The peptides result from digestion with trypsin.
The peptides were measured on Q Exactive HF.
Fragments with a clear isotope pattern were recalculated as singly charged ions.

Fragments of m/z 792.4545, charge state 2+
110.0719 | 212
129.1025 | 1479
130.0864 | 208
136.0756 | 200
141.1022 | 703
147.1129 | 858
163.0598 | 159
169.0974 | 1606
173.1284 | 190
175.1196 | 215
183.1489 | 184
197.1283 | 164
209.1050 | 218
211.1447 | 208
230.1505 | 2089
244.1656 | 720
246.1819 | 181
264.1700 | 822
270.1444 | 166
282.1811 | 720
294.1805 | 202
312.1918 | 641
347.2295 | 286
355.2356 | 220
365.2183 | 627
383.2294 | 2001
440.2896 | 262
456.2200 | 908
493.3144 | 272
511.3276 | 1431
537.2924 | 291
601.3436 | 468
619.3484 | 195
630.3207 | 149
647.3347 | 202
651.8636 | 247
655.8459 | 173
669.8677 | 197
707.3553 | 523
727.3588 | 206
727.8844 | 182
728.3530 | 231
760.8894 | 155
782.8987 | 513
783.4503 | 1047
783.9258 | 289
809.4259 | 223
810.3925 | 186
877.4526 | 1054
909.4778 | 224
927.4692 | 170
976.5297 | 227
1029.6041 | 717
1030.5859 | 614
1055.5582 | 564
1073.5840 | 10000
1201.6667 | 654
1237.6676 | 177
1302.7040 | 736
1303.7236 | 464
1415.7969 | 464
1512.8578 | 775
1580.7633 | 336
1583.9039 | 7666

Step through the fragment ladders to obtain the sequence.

Precursor m/z 792.4545 at 2+ works out to 1582.894 Da neutral mass.

The y ions, taken from the C-terminus, build up from water plus a proton (19.018):
y1 147.1129: +128.0951 = K
y2 246.1819: +99.0690 = V
y3 347.2295: +101.0476 = T
y ion 707.3553: +360.1258 = unidentified residues
y ion 877.4526: +170.0973 = a gap (could be A + V, or G + L/I, in either order)
y ion 976.5297: +99.0771 = V
y ion 1073.5840: +97.0543 = P
y ion 1201.6667: +128.0827 = K
y ion 1302.7040: +101.0373 = T
y ion 1415.7969: +113.0929 = L/I
y ion 1512.8578: +97.0609 = P
Last y -> MH+ (whole peptide): 71.04 = A

b series, reading in from the N-terminus, initial value a proton (1.007):
b2 169.0974: +168.0901 = a gap (could be A + P, in either order)
b3 282.1811: +113.0837 = L/I
b4 383.2294: +101.0483 = T
b5 511.3276: +128.0982 = K
b ion 1237.6676: +726.3400 = unidentified residues
Interval from the last b ion to the full peptide (MH+ less H2O): 328.22 = unidentified residues

Reading, N- to C-terminus: APLTKPV<170.0973><360.1258>TVK (unresolved stretches are given as masses). Any L could be I.

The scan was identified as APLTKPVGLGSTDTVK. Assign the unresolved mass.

Gap 170.0973 -> GL (170.106)
Gap 360.1258 -> GSTD (360.128)
The whole peptide comes to 1582.893 Da, against 1582.894 measured.

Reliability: very high
Marked peaks:
y1-H2O+	129.1025
y1-NH3+	130.0864
a2+	141.1022
y1+	147.1129
b2+	169.0974
internal PL-CO	183.1489
internal PV	197.1283
internal PL	211.1447
internal TK	230.1505
y2+	246.1819
b3-H2O+	264.1700
b3+	282.1811
internal PLT-H2O	294.1805
internal PLT	312.1918
y3+	347.2295
a4+	355.2356
b4-H2O+	365.2183
b4+	383.2294
internal PLTK	440.2896
b5-H2O+	493.3144
b5+	511.3276
y11++	537.2924
y12++	601.3436
b13++	619.3484
y13++	651.8636
b14++	669.8677
y7+	707.3553
p-H2O++	783.4503
p-NH3++	783.9258
y9+	877.4526
y10+	976.5297
y11-H2O+	1055.5582
y11+	1073.5840
y12+	1201.6667
b13+	1237.6676
y13+	1302.7040
y14+	1415.7969
y15+	1512.8578
p+	1583.9039